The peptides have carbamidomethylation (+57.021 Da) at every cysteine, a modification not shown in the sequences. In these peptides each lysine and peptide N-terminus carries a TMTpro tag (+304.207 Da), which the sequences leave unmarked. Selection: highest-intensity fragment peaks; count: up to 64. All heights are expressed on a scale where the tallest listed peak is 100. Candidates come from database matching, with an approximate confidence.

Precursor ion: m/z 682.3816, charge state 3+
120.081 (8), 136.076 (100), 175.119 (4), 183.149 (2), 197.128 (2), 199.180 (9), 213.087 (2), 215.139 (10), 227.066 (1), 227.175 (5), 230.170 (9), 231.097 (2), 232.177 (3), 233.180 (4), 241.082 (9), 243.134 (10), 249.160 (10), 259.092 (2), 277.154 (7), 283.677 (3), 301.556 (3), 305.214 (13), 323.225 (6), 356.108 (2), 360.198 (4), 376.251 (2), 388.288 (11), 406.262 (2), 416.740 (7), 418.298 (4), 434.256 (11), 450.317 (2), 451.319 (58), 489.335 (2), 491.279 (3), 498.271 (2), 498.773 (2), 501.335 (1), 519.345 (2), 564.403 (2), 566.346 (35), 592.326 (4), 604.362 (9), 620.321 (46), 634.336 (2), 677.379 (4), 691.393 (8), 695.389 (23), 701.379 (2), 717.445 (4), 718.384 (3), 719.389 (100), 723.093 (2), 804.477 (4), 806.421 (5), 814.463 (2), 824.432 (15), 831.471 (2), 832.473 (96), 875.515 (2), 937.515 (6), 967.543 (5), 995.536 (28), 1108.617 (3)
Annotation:
136.076,imm. Y
719.389,b4
832.473,b5
451.319,y1
620.321,b3
566.346,y2
995.536,b6
695.389,y3
824.432,y4
305.214,whole tag
434.256,b1
249.160,int LY-CO
243.134,int IE
215.139,int IE-CO
199.180,int II-CO
241.082,int EE-H2O
691.393,a4
277.154,int LY
937.515,y5
806.421,y4-H2O
967.543,a6
227.175,int II
804.477,a5
592.326,a3
677.379,y3-H2O
1108.617,b7
283.677,y2 2+
491.279,b2
259.092,int EE
701.379,b4-H2O
406.262,a1
814.463,b5-H2O
231.097,int EE-CO
Peptide call: EGEVLYIIEEDK
Confidence: very high, 99%
Mods: only the fixed ones; Formula: C80[13C]14H151N15[15N]4O30; Theoretical neutral mass: 2044.1225 Da; Share of listed intensity explained: 85%; Cleavages seen: 11 of 11; Protein: Formin-binding protein 1-like (Fnbp1l, Q2HWF0); Residues: 561-572; Species: Rattus norvegicus; Neutral mass: 2044.123 Da; Residues the ladder does not order: none

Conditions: The sample was prepared from Rattus norvegicus. Conditions of this sample: material: whole brain. Proteins were subjected to digestion with trypsin. Fragmentation was carried out by HCD, with Orbitrap Fusion as the instrument.